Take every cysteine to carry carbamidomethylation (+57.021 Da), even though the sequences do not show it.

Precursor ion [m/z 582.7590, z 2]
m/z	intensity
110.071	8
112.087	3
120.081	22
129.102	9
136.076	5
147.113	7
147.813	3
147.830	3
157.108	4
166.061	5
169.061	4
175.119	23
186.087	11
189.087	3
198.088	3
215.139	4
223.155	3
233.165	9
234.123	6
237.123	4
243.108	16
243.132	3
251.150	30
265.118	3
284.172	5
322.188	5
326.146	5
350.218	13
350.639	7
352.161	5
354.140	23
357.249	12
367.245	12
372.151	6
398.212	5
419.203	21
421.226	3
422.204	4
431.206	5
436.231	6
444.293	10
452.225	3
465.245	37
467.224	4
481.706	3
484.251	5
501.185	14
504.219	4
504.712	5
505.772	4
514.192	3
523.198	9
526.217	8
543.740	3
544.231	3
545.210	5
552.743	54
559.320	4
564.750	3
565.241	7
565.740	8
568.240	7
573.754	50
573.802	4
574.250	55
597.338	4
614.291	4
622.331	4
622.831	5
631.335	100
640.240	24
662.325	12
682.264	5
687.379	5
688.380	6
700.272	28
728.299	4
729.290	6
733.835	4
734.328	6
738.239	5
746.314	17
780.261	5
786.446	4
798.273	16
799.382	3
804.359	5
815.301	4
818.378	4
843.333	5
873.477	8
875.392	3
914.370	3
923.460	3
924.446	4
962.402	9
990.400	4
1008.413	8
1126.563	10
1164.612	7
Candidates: {"HLSNEDM(ox)FR": "90%"}
Formula: C48H73N15O17S
Calculated monoisotopic mass: 1163.5030 Da
Mass error: +0.4 ppm
Explained intensity: 23%
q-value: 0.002
Protein match: Transcription elongation factor A protein-like 9 (TCEAL9, Q9UHQ7)
Residues: 64-72
Observed mass: 1163.503 Da
Residues the ladder does not order: H1-L2, S3-N4, E5-M7
Annotated peaks: 110.07 (H immonium); 112.09 (R-NH3 immonium); 120.08 (F immonium); 157.11 (y1-H2O); 175.12 (y1); 223.16 (a2); 251.15 (b2); 322.19 (y2); 452.23 (b4); 573.75 (parent-H2O++); 574.25 (parent-NH3++); 843.33 (b7); 914.37 (y7); 962.40 (a8); 990.40 (b8)

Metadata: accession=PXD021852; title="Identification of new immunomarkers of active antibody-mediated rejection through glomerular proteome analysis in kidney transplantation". The sample was taken from Homo sapiens. Recorded for this sample: material: laser-microdissected glomeruli from FFPE kidney allograft biopsy. Cleavage enzyme: trypsin. For these measurements the instrument was Orbitrap Fusion Lumos.